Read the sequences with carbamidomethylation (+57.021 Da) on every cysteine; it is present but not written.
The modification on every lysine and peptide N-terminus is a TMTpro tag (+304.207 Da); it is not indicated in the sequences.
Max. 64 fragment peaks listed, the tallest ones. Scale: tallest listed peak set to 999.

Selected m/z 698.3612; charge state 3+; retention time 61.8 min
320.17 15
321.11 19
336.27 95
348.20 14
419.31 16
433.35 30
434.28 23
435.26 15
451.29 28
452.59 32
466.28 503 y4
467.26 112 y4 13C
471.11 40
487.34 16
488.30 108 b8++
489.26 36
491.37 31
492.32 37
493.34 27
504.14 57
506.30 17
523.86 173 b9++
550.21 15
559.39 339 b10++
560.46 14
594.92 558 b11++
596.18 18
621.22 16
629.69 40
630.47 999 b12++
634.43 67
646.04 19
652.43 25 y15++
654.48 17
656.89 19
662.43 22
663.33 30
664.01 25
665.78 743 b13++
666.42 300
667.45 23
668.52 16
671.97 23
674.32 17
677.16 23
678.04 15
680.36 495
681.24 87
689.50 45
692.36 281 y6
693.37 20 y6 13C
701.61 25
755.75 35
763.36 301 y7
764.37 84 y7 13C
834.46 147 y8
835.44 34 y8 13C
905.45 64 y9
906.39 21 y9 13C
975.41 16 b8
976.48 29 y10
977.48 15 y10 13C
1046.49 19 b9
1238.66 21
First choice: GDNQAGGAAAAAAAPEPPPR (0.99)
Mods: only the fixed ones
Formula: C82[13C]7H142N26[15N]2O30
Error: -0.2 ppm
Bond coverage: 9 of 19
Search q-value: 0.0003
From protein: Insulin receptor substrate 4 (IRS4, O14654)
Species: Homo sapiens
Residues whose order the peaks leave open: G1-A5, G6-A8, P15-E16, P17-R20

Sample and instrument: Derived from Homo sapiens. Biotin-labelled proteins captured on streptavidin magnetic beads, eluted by boiling, digested, TMT labelled, peptides fractionated; LC-MS/MS on Q Exactive Orbitrap. Sample conditions: strain: HEK293; material: streptavidin pulldown of cell lysate; extract: biotinylated proteins (BASU proximity labelling, streptavidin enrichment); mixed conditions: ZIKV sfRNA-BoxB or control RNA motif, Zika virus or mock infection. Digestion of the proteins employed trypsin. Spectra were recorded on Q Exactive HF using CID fragmentation. Low-resolution MS/MS; allow 0.5 m/z on fragment masses.